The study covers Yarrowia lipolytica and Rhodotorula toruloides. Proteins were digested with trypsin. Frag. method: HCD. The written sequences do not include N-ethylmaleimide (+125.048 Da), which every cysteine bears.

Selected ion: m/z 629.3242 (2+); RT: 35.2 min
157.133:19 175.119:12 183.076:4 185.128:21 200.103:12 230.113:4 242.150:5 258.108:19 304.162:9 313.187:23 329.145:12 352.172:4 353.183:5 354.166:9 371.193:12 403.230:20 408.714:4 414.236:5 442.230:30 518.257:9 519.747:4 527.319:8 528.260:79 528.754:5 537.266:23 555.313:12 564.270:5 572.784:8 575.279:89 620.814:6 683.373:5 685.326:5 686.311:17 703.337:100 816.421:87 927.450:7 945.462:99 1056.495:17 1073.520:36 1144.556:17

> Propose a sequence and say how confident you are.
LAQELQGDVER
Probability: 99%

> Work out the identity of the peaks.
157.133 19 a2
175.119 12 y1
183.076 4 unknown
185.128 21 b2
200.103 12 int AQ
230.113 4 int QE-CO
242.150 5 int LQ
258.108 19 int QE
304.162 9 y2
313.187 23 b3
329.145 12 int AQE
352.172 4 y6++
353.183 5 int QEL-H2O
354.166 9 unknown
371.193 12 int QEL
403.230 20 y3
408.714 4 y7++
414.236 5 a4
442.230 30 b4
518.257 9 y4
519.747 4 unknown
527.319 8 a5
528.260 79 y9-H2O++
528.754 5 y9-NH3++
537.266 23 y9++
555.313 12 b5
564.270 5 y10-NH3++
572.784 8 y10++
575.279 89 y5
620.814 6 precursor-NH3++
683.373 5 b6
685.326 5 y6-H2O
686.311 17 y6-NH3
703.337 100 y6
816.421 87 y7
927.450 7 y8-H2O
945.462 99 y8
1056.495 17 y9-NH3
1073.520 36 y9
1144.556 17 y10

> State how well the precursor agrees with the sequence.
Expected m/z 629.3253; deviation -1.8 ppm.

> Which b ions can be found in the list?
b2, b3, b4, b5 and b6.

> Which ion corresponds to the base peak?
The annotation at m/z 703.337 is y6, which stands for the last 6 residues (QGDVER), charge 1+.

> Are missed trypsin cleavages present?
None.